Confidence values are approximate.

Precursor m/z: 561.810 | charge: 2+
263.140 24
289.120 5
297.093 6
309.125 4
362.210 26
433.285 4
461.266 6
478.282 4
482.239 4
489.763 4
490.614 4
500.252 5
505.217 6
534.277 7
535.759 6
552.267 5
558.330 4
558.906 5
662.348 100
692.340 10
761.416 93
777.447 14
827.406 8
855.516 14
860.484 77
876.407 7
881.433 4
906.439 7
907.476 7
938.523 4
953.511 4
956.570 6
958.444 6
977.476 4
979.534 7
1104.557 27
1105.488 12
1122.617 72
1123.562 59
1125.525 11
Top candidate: VYVVEGSK[hydroxyisobutyryl]R (40%)
Precursor neutral mass: 1121.605 Da
Annotated peaks: 662.35 y5, 761.42 y6, 860.48 y7, 1122.62 prec, 362.21 b3, 263.14 b2

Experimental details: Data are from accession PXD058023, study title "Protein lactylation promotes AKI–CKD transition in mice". organism=Mus musculus. Recorded for this sample: material: kidney. Protein cleavage by trypsin. Acquired on timsTOF Pro. Multiply charged fragments may be listed at their singly charged m/z, since the data were charge-deconvoluted.